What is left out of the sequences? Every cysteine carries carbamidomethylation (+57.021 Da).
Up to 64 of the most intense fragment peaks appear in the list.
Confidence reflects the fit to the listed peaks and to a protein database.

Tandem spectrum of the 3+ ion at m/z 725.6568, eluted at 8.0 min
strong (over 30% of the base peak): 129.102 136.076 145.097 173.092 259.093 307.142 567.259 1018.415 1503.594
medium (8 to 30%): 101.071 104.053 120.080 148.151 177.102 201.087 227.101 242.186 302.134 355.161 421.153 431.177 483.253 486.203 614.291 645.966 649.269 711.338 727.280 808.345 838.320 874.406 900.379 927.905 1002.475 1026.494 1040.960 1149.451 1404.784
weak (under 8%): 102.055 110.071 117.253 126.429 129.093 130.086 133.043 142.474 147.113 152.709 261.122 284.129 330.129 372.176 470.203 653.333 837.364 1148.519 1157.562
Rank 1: TAEEIKPEQMYQCPYCK [firm]
Mass error: +0.1 ppm
Intensity explained: 75%
Cleavages seen: 11 of 16
Precursor neutral mass: 2173.949 Da
Residues whose order the peaks leave open: T1-A2, I5-K6, P7-Q9, Y11-Q12
Assignments:
mz,ion
145.10,a2+
129.10,y1-H2O+
567.26,y4+
173.09,b2+
1503.59,y11+
136.08,imm(Y)
307.14,y2+
1018.42,y7+
259.09,int. EE
727.28,y5+
355.16,int. PEQ
421.15,int. CPY
101.07,imm(Q)
838.32,y6-NH3+
1149.45,y8+
227.10,int. PE
431.18,b4+
201.09,int. AE
1026.49,b9+
242.19,int. IK
483.25,int. KPEQ
302.13,b3+
486.20,int. PEQM
104.05,imm(M)
372.18,int. EEI
470.20,y3+
133.04,imm(C(cam))
102.06,imm(E)
1157.56,b10+
330.13,int. AEE
284.13,y4++
130.09,y1-NH3+
147.11,y1+
261.12,int. PY

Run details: Proteolytic enzyme: trypsin. The instrument in this experiment was Orbitrap Fusion Lumos.